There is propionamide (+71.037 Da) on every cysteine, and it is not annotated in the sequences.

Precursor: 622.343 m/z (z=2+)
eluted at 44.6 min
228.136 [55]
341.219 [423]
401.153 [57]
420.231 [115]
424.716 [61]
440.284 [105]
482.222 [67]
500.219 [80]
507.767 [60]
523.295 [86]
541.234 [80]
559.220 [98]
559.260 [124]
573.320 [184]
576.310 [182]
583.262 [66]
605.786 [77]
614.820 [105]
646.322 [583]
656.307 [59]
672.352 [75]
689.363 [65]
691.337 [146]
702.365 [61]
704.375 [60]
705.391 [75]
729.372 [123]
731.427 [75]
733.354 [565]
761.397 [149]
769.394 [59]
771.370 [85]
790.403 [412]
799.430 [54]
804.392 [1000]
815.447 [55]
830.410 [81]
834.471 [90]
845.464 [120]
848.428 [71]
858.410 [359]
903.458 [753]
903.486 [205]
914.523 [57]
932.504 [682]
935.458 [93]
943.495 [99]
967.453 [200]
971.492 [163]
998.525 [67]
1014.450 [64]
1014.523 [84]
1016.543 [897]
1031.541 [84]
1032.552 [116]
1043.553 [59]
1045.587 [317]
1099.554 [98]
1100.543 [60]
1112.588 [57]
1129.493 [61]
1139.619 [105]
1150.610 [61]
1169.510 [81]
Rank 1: NILVASPECVK
Conf.: firm, 99%
Mods: only the fixed ones | Share of listed intensity explained: 43% | Bond coverage: 6 of 10 | Source protein: Protein-tyrosine kinase 2-beta (PTK2B, Q14289) | Position in protein: 554-564 | Species: Homo sapiens | Neutral mass: 1242.671 Da
Peak identities: b2+ at 228.136, b3+ at 341.219, y3+ at 420.231, b4+ at 440.284, internal PECV at 500.219, y5+ at 646.322, y6+ at 733.354, y7+ at 804.392, y8+ at 903.458, y9-H2O+ at 998.525, y9+ at 1016.543, y10-NH3+ at 1112.588
Likely also present: TVEVLEPEVTK (2+, m/z 622.35): y5+ at 573.320, y6+ at 702.365, y7+ at 815.447, y8+ at 914.523

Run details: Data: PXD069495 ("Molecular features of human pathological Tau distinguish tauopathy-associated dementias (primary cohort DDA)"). The sample material stems from Homo sapiens. The sample: material: cerebral cortex; clinical group: chronic traumatic encephalopathy; extract: sarkosyl-insoluble fraction. The digesting enzyme was trypsin. Run on timsTOF Pro.